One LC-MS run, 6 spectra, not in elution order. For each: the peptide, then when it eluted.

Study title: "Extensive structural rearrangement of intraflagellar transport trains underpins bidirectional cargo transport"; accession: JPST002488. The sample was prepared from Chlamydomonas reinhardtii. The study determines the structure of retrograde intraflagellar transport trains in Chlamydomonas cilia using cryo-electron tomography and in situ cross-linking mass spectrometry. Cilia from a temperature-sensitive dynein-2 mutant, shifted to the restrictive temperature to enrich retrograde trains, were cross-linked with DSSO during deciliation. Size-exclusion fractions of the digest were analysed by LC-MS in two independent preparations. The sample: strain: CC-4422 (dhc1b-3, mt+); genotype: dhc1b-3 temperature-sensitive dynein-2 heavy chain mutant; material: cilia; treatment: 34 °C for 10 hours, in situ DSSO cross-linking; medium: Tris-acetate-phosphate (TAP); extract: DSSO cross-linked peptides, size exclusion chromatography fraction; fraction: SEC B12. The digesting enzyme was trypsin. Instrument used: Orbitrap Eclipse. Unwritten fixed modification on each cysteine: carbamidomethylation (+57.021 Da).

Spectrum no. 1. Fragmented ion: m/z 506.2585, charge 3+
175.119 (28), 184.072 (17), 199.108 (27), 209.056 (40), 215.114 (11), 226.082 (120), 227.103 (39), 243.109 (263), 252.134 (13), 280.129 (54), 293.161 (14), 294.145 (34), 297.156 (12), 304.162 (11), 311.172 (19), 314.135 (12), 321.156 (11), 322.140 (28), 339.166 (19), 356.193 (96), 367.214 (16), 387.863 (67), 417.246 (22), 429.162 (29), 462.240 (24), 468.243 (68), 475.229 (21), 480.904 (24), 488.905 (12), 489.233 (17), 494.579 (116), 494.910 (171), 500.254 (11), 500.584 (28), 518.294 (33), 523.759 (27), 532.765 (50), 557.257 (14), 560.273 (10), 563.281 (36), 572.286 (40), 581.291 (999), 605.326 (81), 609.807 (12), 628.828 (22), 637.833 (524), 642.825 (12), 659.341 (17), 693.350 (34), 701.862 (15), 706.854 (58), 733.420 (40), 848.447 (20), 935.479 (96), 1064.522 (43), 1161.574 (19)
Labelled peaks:
y1 175.119
y2 304.162
y3 417.246
y4 518.294
y5 605.326
y6 733.420
y6 2+ 367.214
y7 848.447
y8 935.479
y8 2+ 468.243
y9 1064.522
y9 2+ 532.765
y10 1161.574
y10 2+ 581.291
y10 3+ 387.863
y11 2+ 637.833
y12 2+ 701.862
b2 243.109
b3 356.193
y9-H2O 2+ 523.759
y10-H2O 2+ 572.286
y11-H2O 2+ 628.828
y12-NH3 2+ 693.350
b2-NH3 226.082
b3-NH3 339.166
a2 215.114
precursor-H2O 3+ 500.254
precursor-NH3 3+ 500.584
internal PE-CO 199.108
internal PE 227.103
internal PES 314.135
internal PESD 429.162
internal PESDK 557.257
Sequence: NQLPESDKSTLER
How sure: 99%
Elution time: 25.3 minutes

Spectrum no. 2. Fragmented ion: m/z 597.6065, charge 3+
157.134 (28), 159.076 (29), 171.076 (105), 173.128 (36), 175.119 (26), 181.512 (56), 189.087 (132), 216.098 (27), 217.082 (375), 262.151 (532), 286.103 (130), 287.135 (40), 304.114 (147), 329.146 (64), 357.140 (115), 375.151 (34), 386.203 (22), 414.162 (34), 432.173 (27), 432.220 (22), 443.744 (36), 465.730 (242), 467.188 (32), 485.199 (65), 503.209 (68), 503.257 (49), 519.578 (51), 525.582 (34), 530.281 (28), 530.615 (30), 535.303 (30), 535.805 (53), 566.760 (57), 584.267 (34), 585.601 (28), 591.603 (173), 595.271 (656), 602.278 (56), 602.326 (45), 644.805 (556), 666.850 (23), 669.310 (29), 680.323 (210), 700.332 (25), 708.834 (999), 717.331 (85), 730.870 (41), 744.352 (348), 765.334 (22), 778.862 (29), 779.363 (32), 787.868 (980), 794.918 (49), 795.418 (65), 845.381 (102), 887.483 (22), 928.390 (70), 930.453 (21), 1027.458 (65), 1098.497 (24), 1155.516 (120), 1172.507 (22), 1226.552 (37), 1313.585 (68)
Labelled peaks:
y1 175.119
y2 262.151
y6 717.331
y8 930.453
y8 2+ 465.730
y10 2+ 566.760
y11 2+ 595.271
y12 2+ 644.805
y13 2+ 680.323
y14 2+ 708.834
y15 2+ 744.352
y16 2+ 787.868
y16 3+ 525.582
y17 2+ 845.381
b2 217.082
b3 304.114
b4 375.151
b5 432.173
b6 503.209
b7 602.278
b16 2+ 765.334
y11-NH3 1172.507
y16-H2O 2+ 778.862
y16-NH3 2+ 779.363
b3-H2O 286.103
b4-H2O 357.140
b5-H2O 414.162
b6-H2O 485.199
b7-H2O 584.267
a2 189.087
precursor-H2O 3+ 591.603
internal SA 159.076
internal SAG 216.098
internal SAGA 287.135
Sequence: TDSAGAVGSDGRPGWDSR
How sure: 99%
Elution time: 30.6 minutes

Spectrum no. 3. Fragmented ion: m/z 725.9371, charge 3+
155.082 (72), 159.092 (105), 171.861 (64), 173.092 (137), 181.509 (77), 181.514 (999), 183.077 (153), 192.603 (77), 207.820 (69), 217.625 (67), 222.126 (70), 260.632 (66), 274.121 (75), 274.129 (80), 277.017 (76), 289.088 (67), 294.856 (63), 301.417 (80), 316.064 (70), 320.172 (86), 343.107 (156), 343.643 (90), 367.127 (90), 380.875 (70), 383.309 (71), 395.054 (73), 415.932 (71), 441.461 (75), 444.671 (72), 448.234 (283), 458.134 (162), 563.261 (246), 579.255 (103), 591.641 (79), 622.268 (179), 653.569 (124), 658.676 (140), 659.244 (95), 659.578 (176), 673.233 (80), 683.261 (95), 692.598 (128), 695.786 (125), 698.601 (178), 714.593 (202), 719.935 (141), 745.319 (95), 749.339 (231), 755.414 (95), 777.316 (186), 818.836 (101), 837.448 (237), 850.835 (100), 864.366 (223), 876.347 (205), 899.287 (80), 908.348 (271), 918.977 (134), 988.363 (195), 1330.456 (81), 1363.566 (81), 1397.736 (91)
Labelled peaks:
y4 448.234
y5 563.261
y6 749.339
y7 864.366
y10 2+ 622.268
y11 2+ 695.786
y12 2+ 777.316
y13 2+ 850.835
y14 2+ 908.348
y15 2+ 988.363
y15 3+ 659.244
y12-CH4SO 2+ 745.319
y13-CH4SO 2+ 818.836
y14-CH4SO 2+ 876.347
b2-H2O 183.077
b3-H2O 343.107
b4-H2O 458.134
a2 173.092
precursor-H2O 3+ 719.935
internal AAM 274.121
immonium W 159.092
y15 3+ M+1 659.578
Sequence: EACDM(+15.99)YM(+15.99)HNQDWDAAMR
How sure: 99%
Elution time: 39.9 minutes

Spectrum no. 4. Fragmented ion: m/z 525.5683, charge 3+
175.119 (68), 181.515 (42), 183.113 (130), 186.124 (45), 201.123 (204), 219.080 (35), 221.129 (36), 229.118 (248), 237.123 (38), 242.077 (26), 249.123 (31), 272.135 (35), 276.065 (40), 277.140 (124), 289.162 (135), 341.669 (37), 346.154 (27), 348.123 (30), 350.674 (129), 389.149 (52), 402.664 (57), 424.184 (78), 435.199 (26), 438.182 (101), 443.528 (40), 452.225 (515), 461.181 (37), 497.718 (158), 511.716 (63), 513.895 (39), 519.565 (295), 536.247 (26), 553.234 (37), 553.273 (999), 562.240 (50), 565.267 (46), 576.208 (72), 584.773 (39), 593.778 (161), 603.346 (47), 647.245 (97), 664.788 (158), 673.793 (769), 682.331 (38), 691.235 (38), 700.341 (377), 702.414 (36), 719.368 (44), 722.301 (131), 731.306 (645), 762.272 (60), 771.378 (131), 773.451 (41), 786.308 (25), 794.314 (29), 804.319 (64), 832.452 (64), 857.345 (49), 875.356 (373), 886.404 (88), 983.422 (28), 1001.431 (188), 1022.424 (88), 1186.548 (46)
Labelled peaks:
y1 175.119
y2 289.162
y3 452.225
y4 553.273
y4 2+ 277.140
y5 700.341
y5 2+ 350.674
y6 771.378
y7 886.404
y8 1001.431
y9 2+ 565.267
y10 1186.548
y10 2+ 593.778
y11 2+ 673.793
y12 2+ 731.306
b2 229.118
b3 389.149
b7 804.319
b7 2+ 402.664
b8 875.356
b8 2+ 438.182
b9 1022.424
b9 2+ 511.716
b10 2+ 562.240
y2-NH3 272.135
y3-NH3 435.199
y4-NH3 536.247
y5-H2O 682.331
y5-H2O 2+ 341.669
y8-H2O 983.422
y10-H2O 2+ 584.773
y11-H2O 2+ 664.788
y12-H2O 2+ 722.301
b7-H2O 786.308
b8-H2O 857.345
b10-H2O 2+ 553.234
a2 201.123
precursor-H2O 3+ 519.565
internal GK 186.124
internal FT-CO 221.129
internal FT 249.123
internal DC 276.065
internal CGK 346.154
internal DCGK 461.181
Sequence: LDCGKDDAFTYNR
How sure: 99%
Elution time: 33.1 minutes

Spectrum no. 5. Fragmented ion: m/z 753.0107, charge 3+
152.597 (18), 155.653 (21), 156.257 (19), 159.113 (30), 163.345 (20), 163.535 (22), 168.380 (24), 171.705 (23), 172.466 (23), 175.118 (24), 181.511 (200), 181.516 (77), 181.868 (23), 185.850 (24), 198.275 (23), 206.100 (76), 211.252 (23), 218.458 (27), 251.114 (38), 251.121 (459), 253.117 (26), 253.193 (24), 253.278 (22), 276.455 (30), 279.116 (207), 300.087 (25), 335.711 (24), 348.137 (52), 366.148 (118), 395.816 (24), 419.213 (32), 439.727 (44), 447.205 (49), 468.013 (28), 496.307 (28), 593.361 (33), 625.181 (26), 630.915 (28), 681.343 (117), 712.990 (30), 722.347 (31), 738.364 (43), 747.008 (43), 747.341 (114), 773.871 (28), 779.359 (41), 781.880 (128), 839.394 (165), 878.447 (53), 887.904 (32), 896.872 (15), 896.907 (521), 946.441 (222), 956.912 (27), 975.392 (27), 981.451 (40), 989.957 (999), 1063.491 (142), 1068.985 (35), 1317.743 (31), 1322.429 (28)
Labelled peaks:
y1 175.118
y6 722.347
y7 878.447
y7 2+ 439.727
y12 2+ 681.343
y13 2+ 738.364
y14 2+ 781.880
y15 2+ 839.394
y16 2+ 896.907
y17 2+ 946.441
y18 2+ 989.957
y19 2+ 1063.491
b2 279.116
b3 366.148
y16-H2O 2+ 887.904
y18-NH3 2+ 981.451
b3-H2O 348.137
b4-H2O 447.205
b9-H2O 975.392
a2 251.121
precursor-H2O 3+ 747.008
precursor-NH3 3+ 747.341
Sequence: MFSVDDSNPALSDRSPESFR
How sure: 99%
Elution time: 52.7 minutes

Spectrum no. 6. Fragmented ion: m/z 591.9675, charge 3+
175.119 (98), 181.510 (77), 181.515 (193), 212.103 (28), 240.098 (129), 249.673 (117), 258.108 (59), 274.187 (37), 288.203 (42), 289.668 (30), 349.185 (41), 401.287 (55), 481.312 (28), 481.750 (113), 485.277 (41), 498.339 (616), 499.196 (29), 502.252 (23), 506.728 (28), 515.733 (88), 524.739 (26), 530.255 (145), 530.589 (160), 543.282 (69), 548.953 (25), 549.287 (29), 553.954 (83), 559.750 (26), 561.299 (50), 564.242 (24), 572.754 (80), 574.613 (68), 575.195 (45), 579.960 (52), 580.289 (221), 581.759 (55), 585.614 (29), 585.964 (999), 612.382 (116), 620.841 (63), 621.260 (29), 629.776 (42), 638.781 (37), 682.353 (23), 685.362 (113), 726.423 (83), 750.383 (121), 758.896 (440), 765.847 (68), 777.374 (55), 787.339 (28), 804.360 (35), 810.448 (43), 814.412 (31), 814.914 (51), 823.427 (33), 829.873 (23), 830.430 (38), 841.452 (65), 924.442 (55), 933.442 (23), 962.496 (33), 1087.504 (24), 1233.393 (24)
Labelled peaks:
y1 175.119
y2 288.203
y3 401.287
y4 498.339
y4 2+ 249.673
y5 612.382
y6 726.423
y7 841.452
y8 2+ 485.277
y10 2+ 620.841
y11 2+ 685.362
y12 2+ 758.896
y13 3+ 548.953
b2 258.108
b7 933.442
b8 2+ 524.739
b9 2+ 581.759
b10 2+ 638.781
y4-NH3 481.312
y12-NH3 2+ 750.383
y13-NH3 2+ 814.412
b2-H2O 240.098
b6-H2O 787.339
b8-H2O 2+ 515.733
b9-H2O 2+ 572.754
b10-H2O 2+ 629.776
precursor-H2O 3+ 585.964
internal NP 212.103
y13 3+ M+1 549.287
y13-NH3 2+ M+1 814.914
Sequence: EQFERDKDNNPLLR
How sure: 99%
Probably co-isolated: SPHVGAHYFTDSAEVR (3+, m/z 591.62): y2 274.187, y5 561.299, y7 777.374, y8 924.442, y9 1087.504
Elution time: 31.7 minutes